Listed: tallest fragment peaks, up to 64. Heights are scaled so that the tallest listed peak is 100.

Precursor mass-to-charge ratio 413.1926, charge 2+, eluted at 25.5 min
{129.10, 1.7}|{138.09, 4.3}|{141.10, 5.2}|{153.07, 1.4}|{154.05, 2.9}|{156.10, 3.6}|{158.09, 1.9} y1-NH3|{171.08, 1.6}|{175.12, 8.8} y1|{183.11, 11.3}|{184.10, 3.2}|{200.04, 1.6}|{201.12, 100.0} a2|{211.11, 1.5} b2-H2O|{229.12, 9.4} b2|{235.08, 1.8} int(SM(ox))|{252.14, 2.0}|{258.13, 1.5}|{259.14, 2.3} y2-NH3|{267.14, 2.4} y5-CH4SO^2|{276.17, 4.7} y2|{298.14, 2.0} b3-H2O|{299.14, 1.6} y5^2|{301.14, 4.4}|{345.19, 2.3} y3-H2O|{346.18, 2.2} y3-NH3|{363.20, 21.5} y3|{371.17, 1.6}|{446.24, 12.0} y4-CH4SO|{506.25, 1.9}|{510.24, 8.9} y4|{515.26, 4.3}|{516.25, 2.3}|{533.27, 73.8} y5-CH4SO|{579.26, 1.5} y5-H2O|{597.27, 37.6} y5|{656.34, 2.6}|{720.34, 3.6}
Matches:
* DLSM(ox)STR [99%]
PTMs: oxidation on M4 | Elemental formula: C31H56N10O14S | Theoretical neutral mass: 824.3698 Da | Precursor error: +1.0 ppm | Precursor neutral mass: 824.371 Da | Order taken from the database: D1-L2

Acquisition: Sample species: Homo sapiens. Proteins were proteolysed with trypsin. The technique used to fragment the peptides was HCD.